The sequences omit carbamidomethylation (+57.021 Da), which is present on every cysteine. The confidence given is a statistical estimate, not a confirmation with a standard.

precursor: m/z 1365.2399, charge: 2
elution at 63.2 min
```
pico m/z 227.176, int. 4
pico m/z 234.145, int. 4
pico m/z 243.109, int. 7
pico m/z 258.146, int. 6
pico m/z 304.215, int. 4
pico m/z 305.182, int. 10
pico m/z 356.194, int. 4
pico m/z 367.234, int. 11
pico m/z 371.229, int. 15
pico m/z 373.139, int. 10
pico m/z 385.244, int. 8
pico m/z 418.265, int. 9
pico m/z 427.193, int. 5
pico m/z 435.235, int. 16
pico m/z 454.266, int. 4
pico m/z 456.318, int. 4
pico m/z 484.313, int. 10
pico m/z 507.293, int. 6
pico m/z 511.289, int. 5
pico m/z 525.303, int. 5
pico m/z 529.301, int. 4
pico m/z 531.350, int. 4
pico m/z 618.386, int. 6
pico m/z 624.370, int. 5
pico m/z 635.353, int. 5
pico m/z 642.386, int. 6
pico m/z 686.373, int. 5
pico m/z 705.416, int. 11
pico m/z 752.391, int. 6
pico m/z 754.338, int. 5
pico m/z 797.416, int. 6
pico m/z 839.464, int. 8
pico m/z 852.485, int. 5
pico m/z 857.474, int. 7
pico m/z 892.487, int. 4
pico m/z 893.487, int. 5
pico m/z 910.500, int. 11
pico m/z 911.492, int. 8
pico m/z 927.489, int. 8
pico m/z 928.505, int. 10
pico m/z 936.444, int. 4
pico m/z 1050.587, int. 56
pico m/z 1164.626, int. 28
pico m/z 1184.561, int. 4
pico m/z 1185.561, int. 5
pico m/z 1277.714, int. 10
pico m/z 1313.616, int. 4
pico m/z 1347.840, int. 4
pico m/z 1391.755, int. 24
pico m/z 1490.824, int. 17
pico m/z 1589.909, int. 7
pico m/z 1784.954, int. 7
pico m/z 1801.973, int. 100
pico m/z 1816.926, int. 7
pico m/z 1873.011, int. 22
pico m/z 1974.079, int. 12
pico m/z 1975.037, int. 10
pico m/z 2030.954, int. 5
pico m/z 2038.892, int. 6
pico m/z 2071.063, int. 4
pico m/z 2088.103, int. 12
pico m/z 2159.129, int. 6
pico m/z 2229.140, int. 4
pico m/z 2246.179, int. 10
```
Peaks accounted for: y2 (234.145), y3 (305.182), y4 (418.265), y5 (531.350), y6 (618.386), y7 (705.416), y8 (852.485), y10 (1050.587), y11 (1164.626), y12 (1277.714), y13 (1391.755), y14 (1490.824), y17 (1801.973), y18 (1873.011), y20 (2088.103), y21 (2159.129), y22 (2246.179), b2 (227.176), b4 (385.244), b5 (484.313), b7 (642.386), b9 (857.474), b10 (928.505), y17-NH3 (1784.954), y17-H2O++ (892.487), y20-NH3 (2071.063), y22-NH3 (2229.140), b4-H2O (367.234), b7-H2O (624.370), b9-H2O (839.464), b10-H2O (910.500), b10-NH3 (911.492), a5 (456.318), internal SAV (258.146), internal LSAV (371.229)
Likeliest peptide: ILSAVSANTAPDVVNLNPTFSSLLASK
P(correct): 99%
Mods: none
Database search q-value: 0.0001
Protein match: SrrA (srrA, P73325)
Species: Synechocystis sp.
Neutral mass: 2728.465 Da

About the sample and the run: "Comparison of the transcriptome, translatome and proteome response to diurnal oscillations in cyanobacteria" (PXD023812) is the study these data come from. The sample was obtained from Synechocystis sp. PCC 6803 substr. GT-I. Sample details: strain: PCC 6803 substrain GT-I; material: cells; medium: BG-11; setting: turbidostat photobioreactor, artificial day-night light regime, 7% CO2. Digestion protease: trypsin. Data were collected with HCD fragmentation on Q Exactive HF.